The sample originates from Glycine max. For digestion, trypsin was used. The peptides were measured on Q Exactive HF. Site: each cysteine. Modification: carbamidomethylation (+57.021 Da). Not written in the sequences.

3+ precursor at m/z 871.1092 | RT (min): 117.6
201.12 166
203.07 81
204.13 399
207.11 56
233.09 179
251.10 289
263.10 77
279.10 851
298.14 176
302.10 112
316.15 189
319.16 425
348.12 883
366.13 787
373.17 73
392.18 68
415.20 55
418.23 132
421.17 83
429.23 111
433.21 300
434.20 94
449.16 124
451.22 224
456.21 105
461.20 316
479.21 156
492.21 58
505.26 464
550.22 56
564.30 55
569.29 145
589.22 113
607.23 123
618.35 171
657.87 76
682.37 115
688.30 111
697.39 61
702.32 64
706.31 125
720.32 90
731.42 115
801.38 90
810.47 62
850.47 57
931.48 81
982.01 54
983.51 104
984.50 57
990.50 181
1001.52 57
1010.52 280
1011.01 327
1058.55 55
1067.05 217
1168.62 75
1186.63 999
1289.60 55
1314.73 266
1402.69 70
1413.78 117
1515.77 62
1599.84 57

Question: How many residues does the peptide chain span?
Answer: A total of 25 residues.

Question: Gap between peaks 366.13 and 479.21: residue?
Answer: Measured gap 113.08 versus residue mass 113.08: a match to leucine or isoleucine (L/I).

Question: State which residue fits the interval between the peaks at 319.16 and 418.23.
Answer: The spacing of 99.07 matches valine (V), whose residue mass is 99.07.

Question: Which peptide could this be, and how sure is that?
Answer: YDSILGTFDADVKPVGSDIISVDGK (99%)

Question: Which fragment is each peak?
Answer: 1186.63: y12, 348.12: b3-H2O, 279.10: b2, 366.13: b3, 505.26: y5, 319.16: y3, 204.13: y2, 461.20: b4-H2O, 251.10: a2, 1010.52: y20²⁺, 1314.73: y13, 451.22: a4, 1067.05: y21²⁺, 316.15: int. DSI, 990.50: y10, 298.14: int. DSI-H2O, 618.35: y6, 201.12: int. SI, 479.21: b4, 569.29: int. PVGSDI, 418.23: y4, 449.16: int. FDAD, 1413.78: y14, 731.42: y7, 302.10: int. DAD, 429.23: int. DSIL, 456.21: int. PVGSD, 421.17: int. GTFD, 203.07: int. DS, 931.48: y18²⁺, 263.10: int. FD, 657.87: y13²⁺, 1168.62: y12-H2O, 373.17: int. GSDI, 1001.52: y20-H2O²⁺, 1599.84: y16, 1058.55: y21-NH3²⁺, 982.01: y19²⁺

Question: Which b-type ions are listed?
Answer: b2, b3 and b4.

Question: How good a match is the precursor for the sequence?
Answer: Calculation gives m/z 871.1094, hence an error of -0.3 ppm.